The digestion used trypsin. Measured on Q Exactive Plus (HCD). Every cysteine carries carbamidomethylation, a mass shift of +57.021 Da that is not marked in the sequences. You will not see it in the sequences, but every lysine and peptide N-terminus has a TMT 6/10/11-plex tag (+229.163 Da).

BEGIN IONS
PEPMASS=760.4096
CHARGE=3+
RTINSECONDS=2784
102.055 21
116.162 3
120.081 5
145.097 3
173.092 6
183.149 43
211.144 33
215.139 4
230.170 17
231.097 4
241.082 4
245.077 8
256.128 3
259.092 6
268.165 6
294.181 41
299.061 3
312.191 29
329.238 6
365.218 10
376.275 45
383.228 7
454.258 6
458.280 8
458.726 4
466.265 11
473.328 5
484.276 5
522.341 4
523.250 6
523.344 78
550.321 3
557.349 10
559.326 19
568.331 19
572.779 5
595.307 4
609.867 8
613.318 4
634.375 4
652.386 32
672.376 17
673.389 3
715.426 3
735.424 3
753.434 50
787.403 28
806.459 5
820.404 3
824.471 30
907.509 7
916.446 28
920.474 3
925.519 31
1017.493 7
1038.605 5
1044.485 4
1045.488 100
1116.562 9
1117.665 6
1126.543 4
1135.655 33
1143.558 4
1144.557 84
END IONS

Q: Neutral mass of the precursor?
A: With 1.00728 as the proton mass, (m/z − 1.00728) × 3 = 2278.207 Da.

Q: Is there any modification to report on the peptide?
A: Negative.

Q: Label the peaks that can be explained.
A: y1 376.275; y2 523.344; y3 652.386; y4 753.434; y5 824.471; y6 925.519; y7 1038.605; y8 1135.655; y8++ 568.331; b1 329.238; b2 458.280; b3 557.349; b4 672.376; b5 787.403; b6 916.446; b7 1045.488; b8 1144.557; y3-H2O 634.375; y4-H2O 735.424; y5-H2O 806.459; y6-H2O 907.509; y6-H2O++ 454.258; y8-H2O++ 559.326; b8-H2O 1126.543; a7 1017.493; a8 1116.562; internal TA-CO 145.097; internal TA 173.092; internal PL-CO 183.149; internal PL 211.144; internal LT 215.139; internal TE 231.097; internal EE-H2O 241.082; internal DE 245.077; internal EE 259.092; internal PLT-H2O 294.181; internal PLT 312.191; internal PLTA 383.228; internal PLTAT 484.276; internal PLTATE 613.318; immonium E 102.055; immonium F 120.081; intact tag 230.170

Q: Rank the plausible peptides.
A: VEVDDEEVPLTATEFK
Match probability: 99%

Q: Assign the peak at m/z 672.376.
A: m/z 672.376 is identified as b4, representing the first 4 residues (VEVD), charge 1+.

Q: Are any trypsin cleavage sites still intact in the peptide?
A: Zero.

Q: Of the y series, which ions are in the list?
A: y1, y2, y3, y4, y5, y6, y7 and y8.